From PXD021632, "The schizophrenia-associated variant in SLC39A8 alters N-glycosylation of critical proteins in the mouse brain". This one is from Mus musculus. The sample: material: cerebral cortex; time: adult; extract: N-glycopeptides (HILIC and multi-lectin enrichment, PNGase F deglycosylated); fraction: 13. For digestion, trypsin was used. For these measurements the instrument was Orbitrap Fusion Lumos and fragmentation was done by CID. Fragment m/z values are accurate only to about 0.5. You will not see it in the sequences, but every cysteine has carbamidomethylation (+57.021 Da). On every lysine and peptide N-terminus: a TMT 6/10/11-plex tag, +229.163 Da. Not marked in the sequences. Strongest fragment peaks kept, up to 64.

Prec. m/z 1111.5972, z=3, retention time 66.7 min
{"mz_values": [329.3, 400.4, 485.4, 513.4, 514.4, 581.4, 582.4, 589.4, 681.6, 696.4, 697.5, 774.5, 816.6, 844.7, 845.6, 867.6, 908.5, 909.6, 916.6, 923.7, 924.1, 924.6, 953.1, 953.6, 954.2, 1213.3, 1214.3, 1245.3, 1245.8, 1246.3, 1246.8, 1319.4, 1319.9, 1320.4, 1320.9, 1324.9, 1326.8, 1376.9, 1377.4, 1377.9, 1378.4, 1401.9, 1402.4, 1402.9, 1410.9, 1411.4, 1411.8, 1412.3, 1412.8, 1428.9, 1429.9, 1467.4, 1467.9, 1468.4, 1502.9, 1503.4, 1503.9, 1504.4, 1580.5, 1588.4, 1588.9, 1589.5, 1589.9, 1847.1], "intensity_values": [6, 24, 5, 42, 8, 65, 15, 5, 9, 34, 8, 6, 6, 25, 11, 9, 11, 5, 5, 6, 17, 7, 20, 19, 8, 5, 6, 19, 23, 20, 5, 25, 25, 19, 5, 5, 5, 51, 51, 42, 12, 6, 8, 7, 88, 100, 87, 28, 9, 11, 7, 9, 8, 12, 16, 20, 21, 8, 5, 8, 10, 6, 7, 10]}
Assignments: {"581.4": "y5", "696.4": "y6", "908.5": "y8", "589.4": "y10^2+", "953.1": "y17^2+", "774.5": "y21^3+", "1245.3": "y23^2+", "1326.8": "y24^2+", "1467.4": "y27^2+", "1502.9": "y28^2+", "329.3": "b1", "400.4": "b2", "513.4": "b3", "681.6": "b5", "844.7": "b6", "1428.9": "b12", "1213.3": "b21^2+", "1319.4": "b23^2+", "1376.9": "b24^2+", "1588.9": "y14-NH3", "1401.9": "y26-H2O^2+", "923.7": "b7-H2O", "924.6": "b7-NH3", "485.4": "a3", "816.6": "a6", "1410.9": "y26^2+ or b12-H2O", "514.4": "b3 isotope", "582.4": "y5 isotope", "697.5": "y6 isotope", "845.6": "b6 isotope", "909.6": "y8 isotope", "1429.9": "b12 isotope"}
Candidate: VALPAYPASLTDVSLVLSELRPN(deam)DSGVYR, probability 0.90
Error: -5.1 ppm | Explained intensity: 48% | Bonds covered: 11 of 28 | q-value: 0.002 | Taxon: Mus musculus | Neutral mass: 3331.770 Da | Stretches of unproven order: P4-A5, P7-A8, S9-D12, V13-E19, L20-R21, P22-N23, S25-R29